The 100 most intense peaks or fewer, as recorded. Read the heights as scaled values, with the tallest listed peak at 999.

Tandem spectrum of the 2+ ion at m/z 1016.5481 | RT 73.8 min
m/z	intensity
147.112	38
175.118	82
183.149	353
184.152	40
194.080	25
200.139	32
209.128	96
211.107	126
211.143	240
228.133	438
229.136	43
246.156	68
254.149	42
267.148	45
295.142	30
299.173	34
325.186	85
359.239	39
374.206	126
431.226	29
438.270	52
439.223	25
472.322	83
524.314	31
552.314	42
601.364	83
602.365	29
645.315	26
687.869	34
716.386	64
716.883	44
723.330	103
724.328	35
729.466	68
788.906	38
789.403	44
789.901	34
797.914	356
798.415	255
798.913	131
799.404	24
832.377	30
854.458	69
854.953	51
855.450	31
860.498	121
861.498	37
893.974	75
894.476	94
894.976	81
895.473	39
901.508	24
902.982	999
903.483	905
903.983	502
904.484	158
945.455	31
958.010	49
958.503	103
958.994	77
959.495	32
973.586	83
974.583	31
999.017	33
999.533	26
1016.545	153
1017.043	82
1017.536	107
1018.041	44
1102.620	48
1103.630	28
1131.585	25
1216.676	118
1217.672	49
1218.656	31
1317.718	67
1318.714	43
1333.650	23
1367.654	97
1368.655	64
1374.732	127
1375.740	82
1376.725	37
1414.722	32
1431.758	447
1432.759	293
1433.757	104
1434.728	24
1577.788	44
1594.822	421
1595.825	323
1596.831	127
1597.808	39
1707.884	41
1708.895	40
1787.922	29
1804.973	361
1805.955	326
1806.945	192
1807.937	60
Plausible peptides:
- VQPIYGGTNEIMKELIAR (high)
Molecular formula: C90H150N24O27S | Mass error: -0.3 ppm | Matched intensity: 84% | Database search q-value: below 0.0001 | Source protein: Long-chain specific acyl-CoA dehydrogenase, mitochondrial (Acadl, P15650) | Location: 407-424 | Neutral mass: 2031.082 Da
Explained peaks: y1 at 175.118 | internal PI-CO at 183.149 | internal PI-CO+i at 184.152 | a2 at 200.139 | b2-NH3 at 211.107 | internal PI at 211.143 | b2 at 228.133 | b2+i at 229.136 | y2 at 246.156 | b3 at 325.186 | y3 at 359.239 | internal PIY at 374.206 | internal PIYG at 431.226 | b4 at 438.270 | y4 at 472.322 | y5 at 601.364 | y5+i at 602.365 | y12^2 at 687.869 | y13^2 at 716.386 | y13^2+i at 716.883 | y6 at 729.466 | y14-H2O^2 at 788.906 | y14-NH3^2 at 789.403 | y14-NH3^2+i at 789.901 | y14^2 at 797.914 | y14^2+i at 798.415 | y14^2+2i at 798.913 | b8-NH3 at 799.404 | y15^2 at 854.458 | y15^2+i at 854.953 | y15^2+2i at 855.450 | y7 at 860.498 | y7+i at 861.498 | b16^2 at 893.974 | y16-NH3^2 at 894.476 | y16-NH3^2+i at 894.976 | y16-NH3^2+2i at 895.473 | y16^2 at 902.982 | y16^2+i at 903.483 | y16^2+2i at 903.983 | y16^2+3i at 904.484 | y17-H2O^2 at 958.010 | y17-NH3^2 at 958.503 | y8 at 973.586 | y8+i at 974.583 | precursor^2 at 1016.545 | precursor^2+i at 1017.043 | precursor^2+2i at 1017.536 | precursor^2+3i at 1018.041 | y9 at 1102.620 | y9+i at 1103.630 | y10 at 1216.676 | y10+i at 1217.672 | y11 at 1317.718 | y11+i at 1318.714 | y12 at 1374.732 | y12+i at 1375.740 | y13 at 1431.758 | y13+i at 1432.759 | y13+2i at 1433.757 | y14-NH3 at 1577.788 | y14 at 1594.822 | y14+i at 1595.825 | y14+2i at 1596.831 | y15 at 1707.884 | y15+i at 1708.895 | y16-NH3 at 1787.922 | y16 at 1804.973

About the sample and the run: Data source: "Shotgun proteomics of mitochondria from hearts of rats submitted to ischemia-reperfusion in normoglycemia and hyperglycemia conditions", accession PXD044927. The sample originates from Rattus norvegicus. Study of how hyperglycemia affects heart sensitivity to ischemia-reperfusion. Isolated rat hearts were perfused ex vivo with normoglycemic or hyperglycemic Krebs-Henseleit buffer and submitted to ischemia-reperfusion, and cardiac mitochondria were analysed by label-free shotgun proteomics. Sample details: material: cardiac mitochondria; treatment: ex vivo ischemia-reperfusion; medium: hyperglycemic Krebs-Henseleit buffer. Protease: trypsin. Data acquired on Q Exactive HF.